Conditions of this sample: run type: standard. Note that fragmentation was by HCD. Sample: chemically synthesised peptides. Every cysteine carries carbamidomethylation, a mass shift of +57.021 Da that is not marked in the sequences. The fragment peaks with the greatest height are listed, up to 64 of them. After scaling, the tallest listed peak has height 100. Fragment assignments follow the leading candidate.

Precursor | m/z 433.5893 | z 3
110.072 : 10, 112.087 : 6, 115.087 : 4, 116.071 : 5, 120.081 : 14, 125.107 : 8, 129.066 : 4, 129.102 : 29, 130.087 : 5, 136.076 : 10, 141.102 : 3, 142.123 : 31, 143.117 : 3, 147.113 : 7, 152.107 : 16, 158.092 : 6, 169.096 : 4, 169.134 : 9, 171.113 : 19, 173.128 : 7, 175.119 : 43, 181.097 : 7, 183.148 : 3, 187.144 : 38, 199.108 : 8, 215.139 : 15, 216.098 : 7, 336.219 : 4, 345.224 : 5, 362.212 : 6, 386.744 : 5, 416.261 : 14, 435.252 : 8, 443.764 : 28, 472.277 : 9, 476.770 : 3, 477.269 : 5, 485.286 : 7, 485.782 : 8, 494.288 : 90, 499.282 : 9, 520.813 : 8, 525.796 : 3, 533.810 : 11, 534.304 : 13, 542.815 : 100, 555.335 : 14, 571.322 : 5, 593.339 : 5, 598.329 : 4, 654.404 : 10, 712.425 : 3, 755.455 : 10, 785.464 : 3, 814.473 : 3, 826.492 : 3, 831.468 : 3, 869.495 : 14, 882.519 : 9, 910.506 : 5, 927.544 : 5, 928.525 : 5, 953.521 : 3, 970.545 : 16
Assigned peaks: y10(2+) = 542.815, y9(2+) = 494.288, y1 = 175.119, a2 = 187.144, y8(2+) = 443.764, GL internal = 171.113, y9-17 = 970.545, b2 = 215.139, y4 = 416.261, y8-17 = 869.495, y5-17 = 555.335, y10-17(2+) = 534.304, y10-18(2+) = 533.810, y7-17 = 755.455, y6-17 = 654.404, TP internal = 199.108, y8-17(2+) = 435.252, TP-18 internal = 181.097, y9-18(2+) = 485.286, TN internal = 216.098, y1-17 = 158.092, y10(3+) = 362.212, Imm-R-17 = 112.087, y11(2+) = 593.339, y7(2+) = 386.744, y3 = 345.224, AG internal = 129.066, y6(2+) = 336.219, GL-28 internal = 143.117
Possible peptides:
1. LTPTNTVRAGLR	very strong
Molecular formula: C55H99N19O17 | Explained intensity: 67% | Backbone bonds with an ion: 9 of 11 | Neutral mass: 1297.746 Da | Order taken from the database: V7-R8, G10-L11